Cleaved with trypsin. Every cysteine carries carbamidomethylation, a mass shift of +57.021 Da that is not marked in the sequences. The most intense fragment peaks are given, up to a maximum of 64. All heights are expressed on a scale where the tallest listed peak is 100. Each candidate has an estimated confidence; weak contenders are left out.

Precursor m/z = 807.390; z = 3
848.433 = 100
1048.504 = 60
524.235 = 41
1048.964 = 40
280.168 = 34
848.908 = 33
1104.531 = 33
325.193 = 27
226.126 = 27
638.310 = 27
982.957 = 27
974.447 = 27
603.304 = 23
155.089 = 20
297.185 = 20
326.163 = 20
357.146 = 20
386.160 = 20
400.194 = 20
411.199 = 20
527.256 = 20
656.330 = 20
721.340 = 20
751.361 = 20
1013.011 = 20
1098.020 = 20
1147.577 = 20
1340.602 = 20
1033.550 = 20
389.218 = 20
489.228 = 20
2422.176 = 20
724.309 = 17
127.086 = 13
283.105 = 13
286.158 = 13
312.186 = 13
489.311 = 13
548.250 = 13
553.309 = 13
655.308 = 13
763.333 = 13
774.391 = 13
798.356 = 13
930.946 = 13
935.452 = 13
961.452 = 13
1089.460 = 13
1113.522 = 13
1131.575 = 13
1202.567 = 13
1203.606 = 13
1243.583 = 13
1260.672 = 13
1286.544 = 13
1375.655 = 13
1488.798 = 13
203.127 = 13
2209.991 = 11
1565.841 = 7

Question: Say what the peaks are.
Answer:
* 638.31 = y5
* 751.36 = y6 +I
* 848.43 = y7 +P
* 1033.55 = y9 +GQ
* 1147.58 = y10 +N
* 1260.67 = y11 +I
* 1375.66 = y12 +D
* 1488.80 = y13 +L
* 982.96 = y17++
* 1048.50 = y18++ +M
* 1098.02 = y19++ +V
* 155.09 = b2 +GP
* 226.13 = b3 +A
* 325.19 = b4 +V
* 527.26 = b6 +MA
* 656.33 = b7 +E
* 1243.58 = y11-NH3
* 974.45 = y17-NH3++
* 127.09 = a2
* 400.19 = internal-DING

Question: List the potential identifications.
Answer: GPAVMAEEFLDINGQPINPHDR (0.99)

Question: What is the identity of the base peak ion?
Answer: The peak at m/z 848.433 is y7: the last 7 residues (PINPHDR), charge 1+.

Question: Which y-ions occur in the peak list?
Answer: y5, y6, y7, y9, y10, y11, y12, y13, y17, y18 and y19.